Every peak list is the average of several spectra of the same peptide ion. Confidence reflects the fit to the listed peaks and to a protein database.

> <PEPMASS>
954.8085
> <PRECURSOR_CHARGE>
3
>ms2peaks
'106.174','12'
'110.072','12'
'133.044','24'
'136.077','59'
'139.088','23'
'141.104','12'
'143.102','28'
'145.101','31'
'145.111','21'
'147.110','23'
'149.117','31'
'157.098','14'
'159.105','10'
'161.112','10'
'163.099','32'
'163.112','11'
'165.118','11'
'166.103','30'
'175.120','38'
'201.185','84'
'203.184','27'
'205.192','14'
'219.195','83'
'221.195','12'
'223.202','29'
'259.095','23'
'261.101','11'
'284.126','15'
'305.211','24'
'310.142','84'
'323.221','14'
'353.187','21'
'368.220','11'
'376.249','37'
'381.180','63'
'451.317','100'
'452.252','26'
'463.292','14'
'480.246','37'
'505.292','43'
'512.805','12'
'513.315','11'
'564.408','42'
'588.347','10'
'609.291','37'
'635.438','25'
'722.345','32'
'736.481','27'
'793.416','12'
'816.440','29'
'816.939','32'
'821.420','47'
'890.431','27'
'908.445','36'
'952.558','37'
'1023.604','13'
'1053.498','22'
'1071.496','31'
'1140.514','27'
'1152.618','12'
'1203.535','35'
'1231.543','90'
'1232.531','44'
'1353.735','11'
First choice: (itraq8)-AEC(cam)GVSYC(cam)PPDAVEATDTALK(itraq8) [0.99]
Mods: an iTRAQ 8-plex tag on the N-terminus, carbamidomethylation on C3, carbamidomethylation on C8 and an iTRAQ 8-plex tag on K21
Explained intensity: 58%
Organism: Escherichia coli
Stretches of unproven order: C3-G4, P9-E14, T16-D17
Assignments: 451.317 -> y1 +K(itraq8), 564.408 -> y2 +L, 635.438 -> y3 +A, 736.481 -> y4 +T, 952.558 -> y6 +TD, 1023.604 -> y7 +A, 816.440 -> y13++, 376.249 -> b1 +(itraq8)-A, 505.292 -> b2 +E, 722.345 -> b4 +C(cam)G, 821.420 -> b5 +V, 908.445 -> b6 +S, 1071.496 -> b7 +Y, 1231.543 -> b8 +C(cam), 890.431 -> b6-H2O, 1053.498 -> b7-H2O, 793.416 -> a5, 1203.535 -> a8, 284.126 -> internal PDA, 310.142 -> internal PPD, 381.180 -> internal PPDA, 480.246 -> internal PPDAV, 609.291 -> internal PPDAVE, 133.044 -> Imm-C(cam), 136.077 -> Imm-Y, 305.211 -> cleaved tag, 816.939 -> y13++ 13C, 1232.531 -> b8 13C

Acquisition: The sample material stems from Escherichia coli. Ion dissociation was performed by HCD.